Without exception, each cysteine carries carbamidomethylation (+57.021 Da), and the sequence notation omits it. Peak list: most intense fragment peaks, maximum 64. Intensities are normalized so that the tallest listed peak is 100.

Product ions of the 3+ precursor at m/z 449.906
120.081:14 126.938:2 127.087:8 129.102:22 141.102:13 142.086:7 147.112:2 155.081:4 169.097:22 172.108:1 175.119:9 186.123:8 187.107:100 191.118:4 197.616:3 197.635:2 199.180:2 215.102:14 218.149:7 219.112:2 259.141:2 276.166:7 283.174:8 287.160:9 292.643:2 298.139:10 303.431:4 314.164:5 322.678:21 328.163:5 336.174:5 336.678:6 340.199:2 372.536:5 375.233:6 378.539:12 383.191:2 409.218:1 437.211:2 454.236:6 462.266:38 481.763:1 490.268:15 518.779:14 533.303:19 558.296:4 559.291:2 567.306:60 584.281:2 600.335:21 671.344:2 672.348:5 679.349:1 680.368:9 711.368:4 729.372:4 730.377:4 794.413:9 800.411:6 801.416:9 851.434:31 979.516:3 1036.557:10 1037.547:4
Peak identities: y1 = 175.119 | y2 = 276.166 | y3 = 375.233 | y4 = 462.266 | y5 = 533.303 | y6 = 680.368 | y7 = 794.413 | y8 = 851.434 | y9 2+ = 490.268 | y10 = 1036.557 | y10 2+ = 518.779 | y11 2+ = 567.306 | y11 3+ = 378.539 | b2 = 215.102 | y2-NH3 = 259.141 | y11-H2O 2+ = 558.296 | a2 = 187.107 | internal PG-CO = 127.087 | internal PG = 155.081 | internal GK = 186.123 | internal FA-CO = 191.118 | internal FA = 219.112 | internal PGK = 283.174 | internal PGKG = 340.199 | immonium F = 120.081
Ranking:
1) DVPGKGNFASVTR, very strong, 99%
PTMs: none
Monoisotopic mass: 1346.6943 Da
Explained intensity: 64%
Measured neutral mass: 1346.696 Da

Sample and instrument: Digest: trypsin. Fragmentation was carried out by HCD.